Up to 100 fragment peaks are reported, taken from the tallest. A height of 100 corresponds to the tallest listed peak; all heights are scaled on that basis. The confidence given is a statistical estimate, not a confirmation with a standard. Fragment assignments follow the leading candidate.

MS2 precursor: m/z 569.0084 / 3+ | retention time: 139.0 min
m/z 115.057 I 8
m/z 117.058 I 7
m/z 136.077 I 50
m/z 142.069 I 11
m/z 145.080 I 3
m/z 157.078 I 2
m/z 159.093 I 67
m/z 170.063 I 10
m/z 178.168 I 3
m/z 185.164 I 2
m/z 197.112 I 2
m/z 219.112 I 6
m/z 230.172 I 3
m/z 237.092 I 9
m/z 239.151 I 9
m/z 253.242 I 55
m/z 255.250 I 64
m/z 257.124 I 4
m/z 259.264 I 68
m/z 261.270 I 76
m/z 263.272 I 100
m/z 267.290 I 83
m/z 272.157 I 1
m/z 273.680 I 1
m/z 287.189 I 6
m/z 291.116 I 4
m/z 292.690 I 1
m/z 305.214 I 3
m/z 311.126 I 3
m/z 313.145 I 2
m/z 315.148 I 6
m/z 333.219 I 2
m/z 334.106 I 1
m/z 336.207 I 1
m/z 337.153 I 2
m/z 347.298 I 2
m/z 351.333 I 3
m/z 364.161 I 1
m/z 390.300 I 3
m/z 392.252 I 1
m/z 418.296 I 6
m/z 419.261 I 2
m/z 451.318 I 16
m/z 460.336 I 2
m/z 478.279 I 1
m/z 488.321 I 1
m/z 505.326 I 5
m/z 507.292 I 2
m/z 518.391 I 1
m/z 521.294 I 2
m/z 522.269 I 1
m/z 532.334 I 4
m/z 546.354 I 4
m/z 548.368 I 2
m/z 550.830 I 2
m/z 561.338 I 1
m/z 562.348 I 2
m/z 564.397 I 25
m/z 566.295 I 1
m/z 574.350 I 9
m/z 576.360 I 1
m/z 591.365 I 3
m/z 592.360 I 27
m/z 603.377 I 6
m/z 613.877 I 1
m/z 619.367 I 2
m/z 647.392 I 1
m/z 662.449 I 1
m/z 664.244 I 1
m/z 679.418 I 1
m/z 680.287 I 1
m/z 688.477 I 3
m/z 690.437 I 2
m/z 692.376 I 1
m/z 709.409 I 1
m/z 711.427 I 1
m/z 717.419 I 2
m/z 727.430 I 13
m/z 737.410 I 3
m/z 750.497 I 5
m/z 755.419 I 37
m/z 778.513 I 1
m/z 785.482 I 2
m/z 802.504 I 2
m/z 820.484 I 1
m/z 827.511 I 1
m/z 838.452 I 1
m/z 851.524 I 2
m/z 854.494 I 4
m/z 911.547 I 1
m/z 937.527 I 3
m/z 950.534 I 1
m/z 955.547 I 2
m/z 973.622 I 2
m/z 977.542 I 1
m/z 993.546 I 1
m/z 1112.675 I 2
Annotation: 136.077 (Imm-Y), 159.093 (Imm-W), 305.214 (whole tag), 390.300 (a1), 418.296 (b1), 451.318 (y1), 505.326 (b2), 564.397 (y2), 574.350 (b3-H2O), 592.360 (b3), 727.430 (a4), 737.410 (b4-H2O), 750.497 (y3), 755.419 (b4), 851.524 (y4), 854.494 (b5), 937.527 (b6-H2O), 955.547 (b6)
Candidate: [TMTpro]-ISSYVTWIK[TMTpro] 99%
Calculated monoisotopic mass: 1704.0107 Da
Precursor error: -4.3 ppm
Share of listed intensity explained: 30%
Cleavages seen: 8 of 8
From protein: E3 ubiquitin-protein ligase UBR4 isoform X2 (Ubr4, A0A9J7FF48)
Species: Cricetulus griseus
Order not shown by the fragments: none

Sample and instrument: The biological material was derived from Cricetulus griseus. Recorded for this sample: run type: fraction series; strain: CHO-K1 GS; material: cells; extract: tryptic peptides, high pH reversed-phase fraction; fraction: fraction 4. Proteolysis: trypsin. Acquisition instrument: timsTOF Pro.